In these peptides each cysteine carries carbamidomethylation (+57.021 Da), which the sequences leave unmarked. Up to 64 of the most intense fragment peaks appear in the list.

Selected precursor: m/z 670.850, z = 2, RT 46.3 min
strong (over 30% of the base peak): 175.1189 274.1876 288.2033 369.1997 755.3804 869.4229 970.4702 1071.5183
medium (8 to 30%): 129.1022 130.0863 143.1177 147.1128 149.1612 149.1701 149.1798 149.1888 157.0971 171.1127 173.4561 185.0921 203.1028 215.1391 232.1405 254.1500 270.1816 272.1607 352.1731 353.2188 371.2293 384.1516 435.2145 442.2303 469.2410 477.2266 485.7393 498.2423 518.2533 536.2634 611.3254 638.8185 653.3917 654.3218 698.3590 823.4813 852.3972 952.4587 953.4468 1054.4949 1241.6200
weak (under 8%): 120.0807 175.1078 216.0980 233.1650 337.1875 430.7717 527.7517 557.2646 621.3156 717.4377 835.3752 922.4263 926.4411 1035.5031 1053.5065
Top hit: VGITTNGSLEHGR
Chance of being right: 0.99
Theoretical neutral mass: 1339.6844 Da; Matched intensity: 70%; Cleavages seen: 12 of 12; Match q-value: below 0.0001; Protein match: SpoIID/LytB domain protein (HMPREF0397_1364, D5RDS9); Taxon: Fusobacterium nucleatum; Observed mass: 1339.685 Da; Order taken from the database: none
Fragment matches:
* 129.1022 = a2
* 143.1177 = internal-GI-CO
* 157.0971 = b2
* 171.1127 = internal-GI
* 175.1078 = internal-TT-CO
* 175.1189 = y1
* 185.0921 = internal-TT-H2O
* 203.1028 = internal-TT
* 215.1391 = internal-IT
* 216.0980 = internal-TN
* 232.1405 = y2
* 254.1500 = internal-GIT-H2O
* 270.1816 = b3
* 272.1607 = internal-GIT
* 352.1731 = y3-NH3
* 353.2188 = b4-H2O
* 369.1997 = y3
* 371.2293 = b4
* 435.2145 = y8^2
* 477.2266 = y9-NH3^2
* 485.7393 = y9^2
* 498.2423 = y4
* 527.7517 = y10-NH3^2
* 536.2634 = y10^2
* 611.3254 = y5
* 621.3156 = y12^2
* 698.3590 = y6
* 755.3804 = y7
* 852.3972 = y8-NH3
* 869.4229 = y8
* 952.4587 = y9-H2O
* 953.4468 = y9-NH3
* 970.4702 = y9
* 1053.5065 = y10-H2O
* 1054.4949 = y10-NH3
* 1071.5183 = y10
* 1241.6200 = y12

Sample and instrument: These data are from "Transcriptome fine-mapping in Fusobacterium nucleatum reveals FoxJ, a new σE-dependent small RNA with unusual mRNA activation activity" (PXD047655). The sample was prepared from Fusobacterium nucleatum subsp. nucleatum ATCC 23726. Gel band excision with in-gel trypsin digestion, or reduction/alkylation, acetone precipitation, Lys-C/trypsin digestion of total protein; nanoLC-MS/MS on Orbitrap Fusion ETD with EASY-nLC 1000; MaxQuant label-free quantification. Sample details: strain: ATCC 23726; material: cells; genome: NZ_CP028109.1. The proteins had been digested by trypsin. The measurements used Orbitrap Fusion as the mass spectrometer and HCD for fragmentation.